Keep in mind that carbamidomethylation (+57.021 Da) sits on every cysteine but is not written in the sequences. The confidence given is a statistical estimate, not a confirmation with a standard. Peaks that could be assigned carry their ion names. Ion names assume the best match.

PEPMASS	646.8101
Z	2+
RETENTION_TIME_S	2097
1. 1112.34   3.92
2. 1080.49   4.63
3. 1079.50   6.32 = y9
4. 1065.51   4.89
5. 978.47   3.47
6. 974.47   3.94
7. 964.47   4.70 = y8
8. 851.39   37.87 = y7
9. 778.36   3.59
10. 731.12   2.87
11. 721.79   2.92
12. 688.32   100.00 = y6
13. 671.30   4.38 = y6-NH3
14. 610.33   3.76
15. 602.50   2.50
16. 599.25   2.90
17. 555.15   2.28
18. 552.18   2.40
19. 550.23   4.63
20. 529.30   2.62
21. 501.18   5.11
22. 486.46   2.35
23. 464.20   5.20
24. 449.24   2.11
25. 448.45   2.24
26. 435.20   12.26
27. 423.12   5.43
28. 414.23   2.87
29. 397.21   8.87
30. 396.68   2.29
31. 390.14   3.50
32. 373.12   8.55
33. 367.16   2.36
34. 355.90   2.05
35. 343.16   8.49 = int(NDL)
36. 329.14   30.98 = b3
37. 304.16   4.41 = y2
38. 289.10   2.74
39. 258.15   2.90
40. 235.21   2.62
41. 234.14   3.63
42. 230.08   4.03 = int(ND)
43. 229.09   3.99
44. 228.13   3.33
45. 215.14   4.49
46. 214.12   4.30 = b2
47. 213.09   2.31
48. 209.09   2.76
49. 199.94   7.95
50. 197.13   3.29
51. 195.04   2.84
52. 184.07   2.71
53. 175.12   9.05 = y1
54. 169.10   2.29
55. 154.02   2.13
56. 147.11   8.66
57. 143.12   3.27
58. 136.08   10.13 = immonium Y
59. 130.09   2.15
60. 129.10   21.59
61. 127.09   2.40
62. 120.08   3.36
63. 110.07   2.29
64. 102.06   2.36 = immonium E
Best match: VNDLYPGTEER
Est. probability: 99%
Modified residues: none | Elemental formula: C55H85N15O21 | Monoisotopic mass: 1291.6044 Da | Backbone bonds with an ion: 6 of 10 | From protein: Rna-binding protein related (A0A3Q0KS80) | Residues: 64-74 | Taxon: Schistosoma mansoni | Measured neutral mass: 1291.606 Da

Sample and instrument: Organism: Schistosoma mansoni. Sample conditions: material: esophageal fragment of adult worm; time: adult, 45 days after mouse infection. The digesting enzyme was trypsin. The instrument used was Q Exactive HF.